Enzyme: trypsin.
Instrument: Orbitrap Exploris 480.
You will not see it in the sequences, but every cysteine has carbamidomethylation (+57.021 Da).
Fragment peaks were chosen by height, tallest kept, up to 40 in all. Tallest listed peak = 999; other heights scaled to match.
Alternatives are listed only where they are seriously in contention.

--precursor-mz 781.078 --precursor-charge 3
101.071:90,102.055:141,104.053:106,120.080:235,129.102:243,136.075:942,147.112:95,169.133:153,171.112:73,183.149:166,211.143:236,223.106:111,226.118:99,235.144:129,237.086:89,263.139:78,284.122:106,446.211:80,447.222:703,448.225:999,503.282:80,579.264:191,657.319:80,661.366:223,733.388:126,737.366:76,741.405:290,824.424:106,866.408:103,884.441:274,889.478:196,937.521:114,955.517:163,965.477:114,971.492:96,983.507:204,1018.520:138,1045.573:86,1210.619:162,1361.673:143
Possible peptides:
- K[Formyl]PLTICPVTDGLEGVMVVADAK [doubtful]
- KPLT[Formyl]ICPVTDGLEGVMVVADAK [doubtful]
The fragments leave the site open.
Neutral mass: 2340.212 Da
Peak assignments, taking the likeliest candidate: 102.055 = immonium E | 104.053 = immonium M | 129.102 = a_1+ | 147.112 = y_1+ | 503.282 = y_5+ | 733.388 = y_7+ | 741.405 = b_6+ | 889.478 = y_9+ | 937.521 = b_8+ | 1018.520 = y_10+ | 1210.619 = b_11+